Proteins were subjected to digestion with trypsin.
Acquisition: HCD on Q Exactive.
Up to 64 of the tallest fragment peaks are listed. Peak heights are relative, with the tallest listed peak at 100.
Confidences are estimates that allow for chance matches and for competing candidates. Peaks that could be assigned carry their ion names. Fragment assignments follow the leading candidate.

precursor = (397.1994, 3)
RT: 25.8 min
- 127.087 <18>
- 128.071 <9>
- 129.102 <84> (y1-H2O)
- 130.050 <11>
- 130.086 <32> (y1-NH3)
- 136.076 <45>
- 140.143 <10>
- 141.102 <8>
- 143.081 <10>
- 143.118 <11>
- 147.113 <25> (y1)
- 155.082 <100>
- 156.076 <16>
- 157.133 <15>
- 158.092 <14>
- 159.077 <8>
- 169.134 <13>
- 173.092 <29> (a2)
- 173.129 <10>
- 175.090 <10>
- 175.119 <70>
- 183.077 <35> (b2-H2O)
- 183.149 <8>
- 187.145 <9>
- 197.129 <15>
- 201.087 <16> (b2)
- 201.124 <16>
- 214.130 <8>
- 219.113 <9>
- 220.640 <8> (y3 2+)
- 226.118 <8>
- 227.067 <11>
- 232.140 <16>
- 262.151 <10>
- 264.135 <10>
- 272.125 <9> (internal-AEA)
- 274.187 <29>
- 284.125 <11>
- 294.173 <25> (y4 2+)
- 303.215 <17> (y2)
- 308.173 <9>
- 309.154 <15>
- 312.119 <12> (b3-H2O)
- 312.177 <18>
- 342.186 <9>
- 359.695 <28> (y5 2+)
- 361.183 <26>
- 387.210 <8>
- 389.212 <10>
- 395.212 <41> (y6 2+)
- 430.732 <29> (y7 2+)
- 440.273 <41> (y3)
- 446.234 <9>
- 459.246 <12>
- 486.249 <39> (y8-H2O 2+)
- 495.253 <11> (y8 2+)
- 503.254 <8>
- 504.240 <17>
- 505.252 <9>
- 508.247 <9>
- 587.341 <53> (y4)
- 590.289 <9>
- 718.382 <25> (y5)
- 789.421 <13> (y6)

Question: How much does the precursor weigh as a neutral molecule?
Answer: The neutral mass is 1188.576 Da, from (m/z − 1.00728) × 3.

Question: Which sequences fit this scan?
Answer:
- EAEAAMFHRK | 0.99

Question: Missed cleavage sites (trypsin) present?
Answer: 1, after R9.

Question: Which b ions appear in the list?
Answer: b2.

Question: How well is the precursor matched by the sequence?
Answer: m/z calculated: 397.1976. Resulting error: +4.5 ppm.

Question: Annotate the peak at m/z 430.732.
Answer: For m/z 430.732, the assignment is y7 2+: the last 7 residues (AAMFHRK), charge 2+.